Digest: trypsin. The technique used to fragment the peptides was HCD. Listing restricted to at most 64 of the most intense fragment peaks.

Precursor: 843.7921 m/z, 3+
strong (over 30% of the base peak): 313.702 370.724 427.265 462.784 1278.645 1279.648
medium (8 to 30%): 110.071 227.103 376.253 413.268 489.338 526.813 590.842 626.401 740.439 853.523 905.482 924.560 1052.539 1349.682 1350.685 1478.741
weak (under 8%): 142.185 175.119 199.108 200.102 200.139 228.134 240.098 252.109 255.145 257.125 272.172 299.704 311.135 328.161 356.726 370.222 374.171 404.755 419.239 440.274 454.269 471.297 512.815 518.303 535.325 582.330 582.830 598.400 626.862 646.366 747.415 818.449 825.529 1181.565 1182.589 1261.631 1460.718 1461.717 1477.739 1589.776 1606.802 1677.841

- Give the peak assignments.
  m/z 175.119: y1 +R
m/z 272.172: y2 +P
m/z 419.239: y3 +F
m/z 518.303: y4 +V
m/z 646.366: y5 +Q
m/z 747.415: y6 +T
m/z 818.449: y7 +A
m/z 905.482: y8 +S
m/z 1052.539: y9 +F
m/z 1278.645: y11 +PE
m/z 1349.682: y12 +A
m/z 1477.739: y13 +Q
m/z 376.253: b1 +(tmtpro)-A
m/z 489.338: b2 +L
m/z 626.401: b3 +H
m/z 313.702: b3²⁺
m/z 740.439: b4 +N
m/z 370.724: b4²⁺
m/z 853.523: b5 +L
m/z 427.265: b5²⁺
m/z 924.560: b6 +A
m/z 462.784: b6²⁺
m/z 526.813: b7²⁺ +Q
m/z 590.842: b8²⁺ +Q
m/z 255.145: y2-NH3
m/z 1261.631: y11-NH3
m/z 1460.718: y13-NH3
m/z 454.269: b6-NH3²⁺
m/z 582.330: b8-NH3²⁺
m/z 598.400: a3
m/z 825.529: a5
m/z 199.108: internal PE-CO
m/z 200.102: internal AQ
m/z 200.139: internal NL-CO
m/z 227.103: internal PE
m/z 228.134: internal NL
m/z 252.109: internal HN
m/z 257.125: internal QQ
m/z 328.161: internal AQQ
m/z 374.171: internal PEF
m/z 110.071: immonium H
m/z 582.830: b8-NH3²⁺ 13C
m/z 1279.648: y11 13C
m/z 1350.685: y12 13C
m/z 1461.717: y13-NH3 13C
m/z 1478.741: y13 13C

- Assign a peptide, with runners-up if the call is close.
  {"(tmtpro)-ALHNLAQQAPEFSATQVFPR": "99%"}

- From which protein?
  Tubulin-specific chaperone D (TBCD, Q9BTW9), residues 586 to 605.

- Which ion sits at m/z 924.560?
  The m/z 924.560 peak is b6, meaning the first 6 residues (ALHNLA), charge 1+.

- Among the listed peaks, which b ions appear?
  b1, b2, b3, b4, b5, b6, b7 and b8.